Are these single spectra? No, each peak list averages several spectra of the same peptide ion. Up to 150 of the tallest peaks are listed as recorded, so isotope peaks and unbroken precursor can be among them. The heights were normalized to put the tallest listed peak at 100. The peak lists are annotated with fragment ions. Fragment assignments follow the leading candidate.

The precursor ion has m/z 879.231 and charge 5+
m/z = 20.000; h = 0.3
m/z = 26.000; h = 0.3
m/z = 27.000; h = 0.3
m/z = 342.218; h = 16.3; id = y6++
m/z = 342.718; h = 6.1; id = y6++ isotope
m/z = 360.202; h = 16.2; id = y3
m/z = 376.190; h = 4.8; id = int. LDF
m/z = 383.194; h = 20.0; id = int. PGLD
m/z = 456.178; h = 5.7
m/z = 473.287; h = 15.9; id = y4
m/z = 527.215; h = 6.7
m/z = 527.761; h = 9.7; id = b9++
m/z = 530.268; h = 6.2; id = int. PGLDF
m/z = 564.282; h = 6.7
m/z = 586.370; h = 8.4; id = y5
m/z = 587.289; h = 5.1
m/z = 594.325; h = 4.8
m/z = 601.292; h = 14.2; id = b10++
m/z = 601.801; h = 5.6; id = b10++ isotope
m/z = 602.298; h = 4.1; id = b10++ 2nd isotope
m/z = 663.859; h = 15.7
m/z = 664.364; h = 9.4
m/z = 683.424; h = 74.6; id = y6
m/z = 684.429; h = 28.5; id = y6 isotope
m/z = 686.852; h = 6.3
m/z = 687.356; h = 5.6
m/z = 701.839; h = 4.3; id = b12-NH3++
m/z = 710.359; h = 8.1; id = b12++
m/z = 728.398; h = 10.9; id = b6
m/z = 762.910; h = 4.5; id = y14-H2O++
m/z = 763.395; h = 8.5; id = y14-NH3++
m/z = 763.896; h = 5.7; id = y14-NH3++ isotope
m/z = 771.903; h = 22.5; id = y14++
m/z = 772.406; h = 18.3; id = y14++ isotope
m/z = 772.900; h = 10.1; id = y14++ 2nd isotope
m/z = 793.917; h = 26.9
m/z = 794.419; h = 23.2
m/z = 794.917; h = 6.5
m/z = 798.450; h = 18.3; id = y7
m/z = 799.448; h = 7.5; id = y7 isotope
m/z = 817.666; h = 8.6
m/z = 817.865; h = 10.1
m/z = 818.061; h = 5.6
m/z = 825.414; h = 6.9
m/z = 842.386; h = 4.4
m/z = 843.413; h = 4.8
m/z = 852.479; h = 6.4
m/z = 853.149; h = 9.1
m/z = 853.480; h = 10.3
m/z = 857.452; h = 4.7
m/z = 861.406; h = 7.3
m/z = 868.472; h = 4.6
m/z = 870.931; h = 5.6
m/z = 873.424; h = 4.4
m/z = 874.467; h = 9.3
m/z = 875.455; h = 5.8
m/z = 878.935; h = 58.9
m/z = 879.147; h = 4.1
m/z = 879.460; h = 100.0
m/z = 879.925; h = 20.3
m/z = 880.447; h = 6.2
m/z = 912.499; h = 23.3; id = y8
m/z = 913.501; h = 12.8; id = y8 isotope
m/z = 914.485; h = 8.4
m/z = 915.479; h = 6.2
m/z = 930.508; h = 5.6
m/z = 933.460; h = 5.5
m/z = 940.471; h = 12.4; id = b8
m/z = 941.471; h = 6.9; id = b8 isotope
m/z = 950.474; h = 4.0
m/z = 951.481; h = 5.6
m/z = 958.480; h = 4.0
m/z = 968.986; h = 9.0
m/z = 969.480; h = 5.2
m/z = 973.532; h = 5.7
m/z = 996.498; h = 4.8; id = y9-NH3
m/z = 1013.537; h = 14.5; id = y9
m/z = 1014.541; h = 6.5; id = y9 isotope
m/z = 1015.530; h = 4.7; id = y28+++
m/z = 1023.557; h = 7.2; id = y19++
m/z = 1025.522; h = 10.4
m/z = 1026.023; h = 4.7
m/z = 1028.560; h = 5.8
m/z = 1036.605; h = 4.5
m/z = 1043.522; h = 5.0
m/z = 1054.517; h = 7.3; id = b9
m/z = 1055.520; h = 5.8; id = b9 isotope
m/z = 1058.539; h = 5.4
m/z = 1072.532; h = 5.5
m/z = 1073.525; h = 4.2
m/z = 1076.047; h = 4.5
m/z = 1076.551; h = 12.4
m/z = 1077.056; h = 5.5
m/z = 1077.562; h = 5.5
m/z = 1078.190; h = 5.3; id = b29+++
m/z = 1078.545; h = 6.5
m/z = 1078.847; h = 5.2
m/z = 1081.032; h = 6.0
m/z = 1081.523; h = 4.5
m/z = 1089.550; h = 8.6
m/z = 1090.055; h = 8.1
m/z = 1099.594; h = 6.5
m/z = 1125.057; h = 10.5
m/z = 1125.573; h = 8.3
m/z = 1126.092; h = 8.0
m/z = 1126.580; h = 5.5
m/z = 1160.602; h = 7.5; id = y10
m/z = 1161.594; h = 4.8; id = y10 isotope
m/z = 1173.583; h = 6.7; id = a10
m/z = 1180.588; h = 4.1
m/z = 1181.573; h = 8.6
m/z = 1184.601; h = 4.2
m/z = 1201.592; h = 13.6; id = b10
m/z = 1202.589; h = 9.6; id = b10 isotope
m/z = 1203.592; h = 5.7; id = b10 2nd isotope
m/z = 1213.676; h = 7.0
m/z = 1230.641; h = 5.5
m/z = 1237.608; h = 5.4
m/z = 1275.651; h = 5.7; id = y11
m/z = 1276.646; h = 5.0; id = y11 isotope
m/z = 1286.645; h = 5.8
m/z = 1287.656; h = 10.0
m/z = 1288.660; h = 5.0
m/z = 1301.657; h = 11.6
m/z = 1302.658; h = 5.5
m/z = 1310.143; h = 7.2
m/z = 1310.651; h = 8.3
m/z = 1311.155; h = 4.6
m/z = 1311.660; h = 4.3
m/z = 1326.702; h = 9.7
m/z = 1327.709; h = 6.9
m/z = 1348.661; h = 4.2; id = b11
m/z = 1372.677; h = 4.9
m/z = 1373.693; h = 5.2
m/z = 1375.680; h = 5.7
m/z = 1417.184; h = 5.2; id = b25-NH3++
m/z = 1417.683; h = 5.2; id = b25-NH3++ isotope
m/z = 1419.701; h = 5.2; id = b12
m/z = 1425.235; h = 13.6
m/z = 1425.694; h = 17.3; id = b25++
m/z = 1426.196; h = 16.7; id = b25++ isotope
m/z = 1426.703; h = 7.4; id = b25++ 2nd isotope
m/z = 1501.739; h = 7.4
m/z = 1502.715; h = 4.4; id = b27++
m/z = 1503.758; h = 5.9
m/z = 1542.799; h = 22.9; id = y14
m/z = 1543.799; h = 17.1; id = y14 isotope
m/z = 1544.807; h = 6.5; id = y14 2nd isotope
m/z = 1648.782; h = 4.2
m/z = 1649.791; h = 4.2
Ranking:
1. MVLNRNPDNFFAEN[Deamidated]EQAAFHPGHIVPGLDFTNDPLLQGR (99%)
Mods: deamidation on N14
Formula: C196H291N55O59S
Intensity explained: 44%
Protein's organism: Escherichia coli
Order not fixed by the main ion series: M1-N6, P7-D8, E13-H20, P21-V25, P26-G27, Q37-R39

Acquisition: Species: Escherichia coli. Peptides were fragmented with HCD.